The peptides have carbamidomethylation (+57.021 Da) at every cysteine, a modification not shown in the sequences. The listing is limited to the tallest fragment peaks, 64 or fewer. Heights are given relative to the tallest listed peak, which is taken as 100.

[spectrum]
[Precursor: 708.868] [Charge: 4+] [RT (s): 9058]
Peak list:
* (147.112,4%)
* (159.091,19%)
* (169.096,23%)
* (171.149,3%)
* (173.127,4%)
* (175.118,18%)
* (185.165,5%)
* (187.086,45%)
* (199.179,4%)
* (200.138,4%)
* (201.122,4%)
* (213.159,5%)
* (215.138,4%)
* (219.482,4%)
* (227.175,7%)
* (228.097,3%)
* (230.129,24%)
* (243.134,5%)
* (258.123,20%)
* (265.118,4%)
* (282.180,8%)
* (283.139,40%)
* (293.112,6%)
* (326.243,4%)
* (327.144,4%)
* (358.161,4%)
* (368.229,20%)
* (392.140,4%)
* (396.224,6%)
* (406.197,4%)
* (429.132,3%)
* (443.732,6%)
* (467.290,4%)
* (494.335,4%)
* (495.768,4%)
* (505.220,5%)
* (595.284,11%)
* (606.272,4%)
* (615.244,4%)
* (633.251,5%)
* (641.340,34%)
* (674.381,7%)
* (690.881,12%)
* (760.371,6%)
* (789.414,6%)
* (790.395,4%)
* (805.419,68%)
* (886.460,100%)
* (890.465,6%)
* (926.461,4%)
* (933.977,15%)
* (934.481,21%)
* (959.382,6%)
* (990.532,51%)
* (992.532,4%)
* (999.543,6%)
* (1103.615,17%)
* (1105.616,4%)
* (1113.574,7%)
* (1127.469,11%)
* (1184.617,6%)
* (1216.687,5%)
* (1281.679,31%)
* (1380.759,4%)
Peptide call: none found

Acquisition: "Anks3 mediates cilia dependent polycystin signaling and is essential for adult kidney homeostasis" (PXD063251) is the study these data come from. The sample analysed here came from Mus musculus. Experimental condition: strain: Pkd1 flox/flox; Pax8rtTA; TetOCre; material: primary kidney cell culture; extract: anti-Anks3 immunoprecipitate, 75 kDa gel band. Cleavage enzyme: trypsin. Analysis was carried out on Q Exactive Plus.